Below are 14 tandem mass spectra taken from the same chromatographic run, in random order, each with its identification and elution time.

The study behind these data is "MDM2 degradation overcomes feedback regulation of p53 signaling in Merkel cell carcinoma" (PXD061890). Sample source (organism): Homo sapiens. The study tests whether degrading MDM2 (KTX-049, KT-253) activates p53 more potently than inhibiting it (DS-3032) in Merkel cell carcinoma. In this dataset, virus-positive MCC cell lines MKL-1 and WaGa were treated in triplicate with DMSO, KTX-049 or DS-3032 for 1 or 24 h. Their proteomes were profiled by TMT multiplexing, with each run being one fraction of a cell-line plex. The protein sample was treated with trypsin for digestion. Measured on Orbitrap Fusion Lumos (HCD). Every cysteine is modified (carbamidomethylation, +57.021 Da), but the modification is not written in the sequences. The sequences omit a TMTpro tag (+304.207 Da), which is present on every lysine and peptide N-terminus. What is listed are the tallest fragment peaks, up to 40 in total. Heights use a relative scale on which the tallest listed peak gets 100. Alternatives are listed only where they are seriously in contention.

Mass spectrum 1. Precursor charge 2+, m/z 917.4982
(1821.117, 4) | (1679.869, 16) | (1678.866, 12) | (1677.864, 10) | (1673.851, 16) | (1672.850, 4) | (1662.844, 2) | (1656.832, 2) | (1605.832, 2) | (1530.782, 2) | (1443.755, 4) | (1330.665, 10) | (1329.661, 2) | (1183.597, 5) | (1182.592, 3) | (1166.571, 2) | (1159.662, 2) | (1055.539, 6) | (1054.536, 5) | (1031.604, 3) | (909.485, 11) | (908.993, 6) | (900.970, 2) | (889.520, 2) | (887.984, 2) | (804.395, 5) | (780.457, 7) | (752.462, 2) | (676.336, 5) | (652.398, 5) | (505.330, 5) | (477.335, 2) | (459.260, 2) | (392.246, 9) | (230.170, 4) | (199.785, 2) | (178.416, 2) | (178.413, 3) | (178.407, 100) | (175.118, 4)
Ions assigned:
y1: 175.118
b1: 392.246
a2: 477.335
b2: 505.330
b3: 652.398
y6: 676.336
a4: 752.462
b4: 780.457
y7: 804.395
y9: 1054.536
y9 13C: 1055.539
y10: 1182.592
y11: 1329.661
Shortlist:
1. SIFQHIQSAQSQR (prob. 0.99)
Recorded at 18.8 min

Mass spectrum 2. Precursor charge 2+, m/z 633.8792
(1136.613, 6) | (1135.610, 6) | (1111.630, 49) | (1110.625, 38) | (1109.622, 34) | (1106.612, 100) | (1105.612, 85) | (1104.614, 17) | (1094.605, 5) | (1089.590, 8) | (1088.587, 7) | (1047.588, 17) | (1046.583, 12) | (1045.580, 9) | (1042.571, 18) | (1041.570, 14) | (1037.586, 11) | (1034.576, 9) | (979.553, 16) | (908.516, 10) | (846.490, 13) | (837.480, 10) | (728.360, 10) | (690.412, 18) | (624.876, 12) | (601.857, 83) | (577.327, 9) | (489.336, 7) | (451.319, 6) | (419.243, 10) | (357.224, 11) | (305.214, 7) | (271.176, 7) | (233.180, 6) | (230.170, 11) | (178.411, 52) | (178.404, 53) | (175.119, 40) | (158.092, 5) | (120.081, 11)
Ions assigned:
immonium F: 120.081
y1-NH3: 158.092
y1: 175.119
y2-NH3: 271.176
cleaved tag: 305.214
b3: 577.327
precursor-H2O^2: 624.876
b4: 690.412
b5: 837.480
b6: 908.516
b7: 979.553
Shortlist:
1. GQSLFAALR (prob. 0.99)
Recorded at 44.2 min

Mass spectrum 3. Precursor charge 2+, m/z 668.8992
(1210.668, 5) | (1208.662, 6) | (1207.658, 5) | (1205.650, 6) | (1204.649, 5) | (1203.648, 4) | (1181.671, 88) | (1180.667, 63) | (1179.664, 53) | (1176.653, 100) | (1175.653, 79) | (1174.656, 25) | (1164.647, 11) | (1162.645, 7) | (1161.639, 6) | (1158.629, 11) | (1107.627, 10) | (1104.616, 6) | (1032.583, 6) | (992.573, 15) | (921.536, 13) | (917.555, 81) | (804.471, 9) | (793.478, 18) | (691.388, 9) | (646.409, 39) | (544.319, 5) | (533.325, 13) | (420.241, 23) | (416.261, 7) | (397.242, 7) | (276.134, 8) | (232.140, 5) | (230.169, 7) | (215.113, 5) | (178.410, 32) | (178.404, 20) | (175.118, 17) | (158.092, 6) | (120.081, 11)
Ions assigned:
immonium F: 120.081
y1-NH3: 158.092
y1: 175.118
y2-NH3: 215.113
y2: 232.140
y4: 416.261
b1: 420.241
b2: 533.325
y5: 544.319
b3: 646.409
y6: 691.388
b4: 793.478
y7: 804.471
y8: 917.555
b5: 921.536
b6: 992.573
Shortlist:
1. DLLFQALGR (prob. 0.99)
Recorded at 62.2 min

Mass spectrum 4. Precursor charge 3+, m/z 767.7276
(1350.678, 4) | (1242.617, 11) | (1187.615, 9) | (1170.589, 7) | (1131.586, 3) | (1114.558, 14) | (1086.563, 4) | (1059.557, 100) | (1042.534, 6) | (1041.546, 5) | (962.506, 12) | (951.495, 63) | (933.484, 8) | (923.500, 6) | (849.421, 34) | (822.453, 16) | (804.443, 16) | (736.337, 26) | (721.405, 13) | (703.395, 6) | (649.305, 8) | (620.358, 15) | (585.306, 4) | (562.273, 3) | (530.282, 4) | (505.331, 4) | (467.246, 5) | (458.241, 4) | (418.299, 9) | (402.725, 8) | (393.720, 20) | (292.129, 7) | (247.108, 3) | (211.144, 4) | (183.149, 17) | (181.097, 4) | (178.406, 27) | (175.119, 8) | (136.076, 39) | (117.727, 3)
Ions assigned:
immonium Y: 136.076
y1: 175.119
internal PI-CO: 183.149
internal PI: 211.144
internal YQ: 292.129
b1: 418.299
b2: 505.331
y9^2: 530.282
y4: 562.273
y10-H2O^2: 585.306
b3: 620.358
y5: 649.305
b4-H2O: 703.395
b4: 721.405
y6: 736.337
b5-H2O: 804.443
b5: 822.453
y7: 849.421
a6: 923.500
b6-H2O: 933.484
b6: 951.495
y8: 962.506
y9-H2O: 1041.546
y9-NH3: 1042.534
y9: 1059.557
a7: 1086.563
b7: 1114.558
y10-NH3: 1170.589
y10: 1187.615
b8: 1242.617
y11: 1350.678
Shortlist:
1. LSDTTEYQPILSSYSHR (prob. 0.99)
Recorded at 35.8 min

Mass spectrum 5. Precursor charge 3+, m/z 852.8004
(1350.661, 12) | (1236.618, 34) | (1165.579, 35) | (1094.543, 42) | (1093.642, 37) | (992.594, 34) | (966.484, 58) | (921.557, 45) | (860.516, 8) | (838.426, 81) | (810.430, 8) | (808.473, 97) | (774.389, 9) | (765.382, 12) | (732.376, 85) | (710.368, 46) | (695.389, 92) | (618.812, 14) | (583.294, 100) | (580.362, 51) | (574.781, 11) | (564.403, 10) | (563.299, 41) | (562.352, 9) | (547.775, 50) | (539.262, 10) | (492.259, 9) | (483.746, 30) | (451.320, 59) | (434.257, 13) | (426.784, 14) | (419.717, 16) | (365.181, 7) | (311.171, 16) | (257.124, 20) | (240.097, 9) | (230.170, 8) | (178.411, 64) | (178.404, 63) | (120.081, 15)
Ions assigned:
immonium F: 120.081
internal QQ: 257.124
b1: 434.257
y1: 451.320
y2-H2O: 562.352
b2: 563.299
y2: 580.362
y3: 695.389
b3: 710.368
y4: 808.473
a4: 810.430
b4: 838.426
y5: 921.557
b5: 966.484
y6: 992.594
y7: 1093.642
b6: 1094.543
b7: 1165.579
b8: 1236.618
b9: 1350.661
Shortlist:
1. EEFQQQAANLTAIIDEK (prob. 0.99)
Recorded at 73.1 min

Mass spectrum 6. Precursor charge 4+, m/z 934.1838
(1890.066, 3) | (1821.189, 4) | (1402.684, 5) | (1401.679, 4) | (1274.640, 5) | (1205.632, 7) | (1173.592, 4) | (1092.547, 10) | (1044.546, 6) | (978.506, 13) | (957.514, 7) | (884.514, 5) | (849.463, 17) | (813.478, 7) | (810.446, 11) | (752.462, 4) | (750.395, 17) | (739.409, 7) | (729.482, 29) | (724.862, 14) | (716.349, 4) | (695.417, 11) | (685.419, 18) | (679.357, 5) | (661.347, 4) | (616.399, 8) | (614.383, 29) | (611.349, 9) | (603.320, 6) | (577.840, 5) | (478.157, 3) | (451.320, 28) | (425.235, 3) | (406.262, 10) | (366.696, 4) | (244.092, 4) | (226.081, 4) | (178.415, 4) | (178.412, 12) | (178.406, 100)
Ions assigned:
internal EN-H2O: 226.081
internal EN: 244.092
a1: 406.262
y1: 451.320
internal CMW: 478.157
y2: 614.383
b4-H2O: 661.347
b4: 679.357
y3: 685.419
b5: 750.395
y4: 813.478
b6: 849.463
y5: 884.514
b7: 978.506
y6: 1044.546
b8: 1092.547
y7: 1173.592
b9: 1205.632
y8: 1274.640
y9: 1402.684
Shortlist:
1. EGTSAVENLNEMQCMWFQTECAQAYK (prob. 0.99)
Recorded at 75.3 min

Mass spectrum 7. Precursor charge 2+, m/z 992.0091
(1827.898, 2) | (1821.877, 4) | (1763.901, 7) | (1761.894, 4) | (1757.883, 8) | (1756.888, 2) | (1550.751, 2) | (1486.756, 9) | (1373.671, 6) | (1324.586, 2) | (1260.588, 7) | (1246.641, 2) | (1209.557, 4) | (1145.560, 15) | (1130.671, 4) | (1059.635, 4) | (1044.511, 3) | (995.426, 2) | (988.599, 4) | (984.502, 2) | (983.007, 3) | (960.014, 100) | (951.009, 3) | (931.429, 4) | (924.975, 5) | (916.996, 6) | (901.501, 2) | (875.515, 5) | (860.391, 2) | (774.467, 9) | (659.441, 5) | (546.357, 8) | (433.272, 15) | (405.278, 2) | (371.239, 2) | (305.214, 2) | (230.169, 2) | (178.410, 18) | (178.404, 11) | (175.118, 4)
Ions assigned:
y1: 175.118
cleaved tag: 305.214
y3-CH4SO: 371.239
a1: 405.278
b1: 433.272
b2: 546.357
b3: 659.441
b4: 774.467
y7-CH4SO: 860.391
b5: 875.515
y8-CH4SO: 931.429
precursor-CH4SO^2: 960.014
precursor-H2O^2: 983.007
b6: 988.599
y8: 995.426
y9-CH4SO: 1044.511
b7: 1059.635
b8: 1130.671
y10-CH4SO: 1145.560
y10: 1209.557
y11-CH4SO: 1260.588
y11: 1324.586
y12-CH4SO: 1373.671
y13-CH4SO: 1486.756
y13: 1550.751
Shortlist:
1. QLLDTIAACEEM(+15.99)LR (prob. 0.90)
Recorded at 62.9 min

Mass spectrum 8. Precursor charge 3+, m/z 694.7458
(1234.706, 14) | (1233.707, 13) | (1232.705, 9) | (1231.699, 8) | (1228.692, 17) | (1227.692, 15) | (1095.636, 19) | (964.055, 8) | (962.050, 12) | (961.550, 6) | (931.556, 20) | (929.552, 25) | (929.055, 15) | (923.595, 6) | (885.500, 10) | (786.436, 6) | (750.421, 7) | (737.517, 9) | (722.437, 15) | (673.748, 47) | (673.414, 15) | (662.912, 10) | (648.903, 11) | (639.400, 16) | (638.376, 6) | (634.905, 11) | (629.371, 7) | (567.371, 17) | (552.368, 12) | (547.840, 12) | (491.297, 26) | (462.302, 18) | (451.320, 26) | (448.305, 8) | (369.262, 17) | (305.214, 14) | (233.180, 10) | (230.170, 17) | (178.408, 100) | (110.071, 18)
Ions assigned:
cleaved tag: 305.214
b1^2: 369.262
y1: 451.320
b2^2: 462.302
y2: 552.368
b4^2: 567.371
y3: 639.400
b5^2: 648.903
precursor-CH4SO^3: 673.414
y4-CH4SO: 722.437
b1: 737.517
y4: 786.436
y5-CH4SO: 885.500
b2: 923.595
y7-CH4SO: 1095.636
Shortlist:
1. KWPLYM(+15.99)STK (prob. 0.99)
Recorded at 35.4 min

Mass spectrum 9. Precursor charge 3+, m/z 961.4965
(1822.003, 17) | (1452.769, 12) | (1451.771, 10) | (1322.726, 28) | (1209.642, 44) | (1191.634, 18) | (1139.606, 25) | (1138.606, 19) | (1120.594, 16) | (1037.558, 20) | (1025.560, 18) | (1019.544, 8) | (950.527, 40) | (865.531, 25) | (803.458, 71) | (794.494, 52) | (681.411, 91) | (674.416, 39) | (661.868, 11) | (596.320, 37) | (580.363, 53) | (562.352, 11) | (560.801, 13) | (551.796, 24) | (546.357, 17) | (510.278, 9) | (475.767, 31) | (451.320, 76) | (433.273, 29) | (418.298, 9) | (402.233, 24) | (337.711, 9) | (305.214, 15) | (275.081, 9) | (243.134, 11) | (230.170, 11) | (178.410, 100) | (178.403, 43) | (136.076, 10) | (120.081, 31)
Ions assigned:
immonium F: 120.081
immonium Y: 136.076
internal IE: 243.134
internal NC: 275.081
cleaved tag: 305.214
b1: 433.273
y1: 451.320
b2: 546.357
y2-H2O: 562.352
y2: 580.363
b3: 674.416
y3: 681.411
y4: 794.494
b4: 803.458
y5: 865.531
b5: 950.527
b6-H2O: 1019.544
y6: 1025.560
b6: 1037.558
b7-H2O: 1120.594
b7: 1138.606
y7: 1139.606
b8-H2O: 1191.634
b8: 1209.642
b9: 1322.726
b10: 1451.771
b10 13C: 1452.769
Shortlist:
1. QLQEFSTAIEEYNCALTEK (prob. 0.99)
Recorded at 78.8 min

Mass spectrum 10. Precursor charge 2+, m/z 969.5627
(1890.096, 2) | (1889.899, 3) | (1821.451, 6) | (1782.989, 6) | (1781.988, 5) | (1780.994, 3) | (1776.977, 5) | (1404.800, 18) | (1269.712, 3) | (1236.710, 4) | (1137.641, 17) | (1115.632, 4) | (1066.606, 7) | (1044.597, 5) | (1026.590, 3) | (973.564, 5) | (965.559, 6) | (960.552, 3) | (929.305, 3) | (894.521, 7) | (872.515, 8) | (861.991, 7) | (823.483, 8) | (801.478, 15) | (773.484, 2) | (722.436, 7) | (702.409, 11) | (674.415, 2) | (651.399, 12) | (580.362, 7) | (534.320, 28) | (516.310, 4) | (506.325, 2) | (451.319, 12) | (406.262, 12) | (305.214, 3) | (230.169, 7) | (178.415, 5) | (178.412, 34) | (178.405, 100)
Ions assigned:
cleaved tag: 305.214
b1: 406.262
y1: 451.319
a2: 506.325
b2-H2O: 516.310
b2: 534.320
y2: 580.362
y3: 651.399
a4: 674.415
b4: 702.409
y4: 722.436
a5: 773.484
b5: 801.478
y5: 823.483
b6: 872.515
y6: 894.521
precursor-H2O^2: 960.552
y7: 965.559
b7: 973.564
b8-H2O: 1026.590
b8: 1044.597
y8: 1066.606
b9: 1115.632
y9: 1137.641
y10: 1236.710
b11-H2O: 1269.712
y12: 1404.800
Shortlist:
1. TQPAVATAATAAEK (prob. 0.99)
Recorded at 16.9 min

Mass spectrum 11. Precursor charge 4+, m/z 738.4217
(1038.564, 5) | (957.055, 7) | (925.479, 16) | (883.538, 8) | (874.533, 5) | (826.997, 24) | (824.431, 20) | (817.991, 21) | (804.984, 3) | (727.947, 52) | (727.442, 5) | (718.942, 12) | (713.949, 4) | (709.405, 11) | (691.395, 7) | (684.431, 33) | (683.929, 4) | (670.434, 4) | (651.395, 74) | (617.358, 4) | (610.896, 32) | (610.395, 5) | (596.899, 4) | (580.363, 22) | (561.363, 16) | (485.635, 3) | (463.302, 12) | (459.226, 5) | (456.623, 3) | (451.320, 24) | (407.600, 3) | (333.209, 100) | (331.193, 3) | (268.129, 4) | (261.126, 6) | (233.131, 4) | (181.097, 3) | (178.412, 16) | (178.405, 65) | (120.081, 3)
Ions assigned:
immonium F: 120.081
internal LM(+15.99)-CO: 233.131
internal LM(+15.99): 261.126
y1: 451.320
internal PTLM(+15.99): 459.226
b3^2: 463.302
b5^2: 561.363
y2: 580.363
b6^2: 610.896
b7^2: 684.431
y3-H2O: 691.395
y3: 709.405
b8-H2O^2: 718.942
b8^2: 727.947
b10-H2O^2: 817.991
y4: 824.431
b10^2: 826.997
b11-H2O^2: 874.533
b11^2: 883.538
y5: 925.479
b12^2: 957.055
y6: 1038.564
Shortlist:
1. STKPVVFSPTLM(+15.99)LTDEEK (prob. 0.99)
Recorded at 58.2 min

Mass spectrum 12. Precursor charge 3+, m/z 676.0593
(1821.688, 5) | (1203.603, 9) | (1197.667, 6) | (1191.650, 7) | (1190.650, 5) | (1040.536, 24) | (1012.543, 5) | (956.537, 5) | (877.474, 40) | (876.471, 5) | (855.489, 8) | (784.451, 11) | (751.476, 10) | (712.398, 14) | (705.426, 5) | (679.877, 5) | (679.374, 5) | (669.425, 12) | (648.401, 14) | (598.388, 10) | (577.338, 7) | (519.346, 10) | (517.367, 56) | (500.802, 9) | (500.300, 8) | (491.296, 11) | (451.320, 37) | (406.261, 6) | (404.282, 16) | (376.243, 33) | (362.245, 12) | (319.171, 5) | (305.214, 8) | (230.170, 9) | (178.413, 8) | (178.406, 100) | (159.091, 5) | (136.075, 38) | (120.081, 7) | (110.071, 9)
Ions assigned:
immonium H: 110.071
immonium F: 120.081
cleaved tag: 305.214
b4^2: 376.243
b1: 404.282
y1: 451.320
b6-H2O^2: 491.296
b6^2: 500.300
b6^2 13C: 500.802
b2: 517.367
b8-H2O^2: 577.338
y2: 598.388
y3: 669.425
b10^2: 679.374
b10^2 13C: 679.877
b4: 751.476
y4: 784.451
y5: 855.489
y6: 956.537
Shortlist:
1. VIPHFTATADAFK (prob. 0.99)
Recorded at 52.4 min

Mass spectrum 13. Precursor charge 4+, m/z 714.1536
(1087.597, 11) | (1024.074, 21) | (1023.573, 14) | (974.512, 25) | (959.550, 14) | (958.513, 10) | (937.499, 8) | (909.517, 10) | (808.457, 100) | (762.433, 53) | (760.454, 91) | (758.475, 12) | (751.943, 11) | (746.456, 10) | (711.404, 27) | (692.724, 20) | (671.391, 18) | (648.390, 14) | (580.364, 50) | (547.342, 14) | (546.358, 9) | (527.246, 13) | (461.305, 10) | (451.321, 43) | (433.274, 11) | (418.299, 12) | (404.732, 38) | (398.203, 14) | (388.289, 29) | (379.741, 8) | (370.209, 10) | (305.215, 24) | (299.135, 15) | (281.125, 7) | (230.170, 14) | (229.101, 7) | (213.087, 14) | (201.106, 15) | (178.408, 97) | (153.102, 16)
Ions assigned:
internal PM-CO: 201.106
internal PD: 213.087
internal PM: 229.101
internal PSN-H2O: 281.125
internal PSN: 299.135
cleaved tag: 305.215
internal PSNV: 398.203
y4^2: 404.732
b1: 418.299
y1: 451.321
internal PSNVE: 527.246
b2: 547.342
y2: 580.364
b3: 648.390
y3: 711.404
b8-NH3^2: 751.943
internal PDIK: 758.475
b8^2: 760.454
b4: 762.433
y4: 808.457
b11^2: 909.517
y5: 937.499
b6: 974.512
b13^2: 1023.573
b13^2 13C: 1024.074
b7: 1087.597
Shortlist:
1. LETNPDIKPSNVEPMEK (prob. 0.99)
Recorded at 38.4 min

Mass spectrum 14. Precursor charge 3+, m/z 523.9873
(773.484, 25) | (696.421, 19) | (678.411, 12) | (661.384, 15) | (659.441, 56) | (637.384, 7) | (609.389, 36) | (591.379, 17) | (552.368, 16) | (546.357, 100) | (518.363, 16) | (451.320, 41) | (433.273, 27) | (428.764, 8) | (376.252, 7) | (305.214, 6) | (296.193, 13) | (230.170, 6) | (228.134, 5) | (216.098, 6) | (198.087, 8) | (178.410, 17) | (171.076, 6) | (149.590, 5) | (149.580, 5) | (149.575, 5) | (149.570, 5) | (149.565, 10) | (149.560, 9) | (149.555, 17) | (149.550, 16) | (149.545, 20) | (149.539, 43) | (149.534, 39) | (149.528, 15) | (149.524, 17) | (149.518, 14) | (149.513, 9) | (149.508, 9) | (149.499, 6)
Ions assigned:
internal NT-H2O: 198.087
internal NT: 216.098
internal LN: 228.134
y3-H2O^2: 296.193
cleaved tag: 305.214
b1: 376.252
b2: 433.273
y1: 451.320
a3: 518.363
b3: 546.357
y2: 552.368
y3-H2O: 591.379
y3: 609.389
b4: 659.441
y4-H2O: 678.411
y4: 696.421
b5: 773.484
Shortlist:
1. AGLLNTSGTK (prob. 0.99)
Recorded at 23.1 min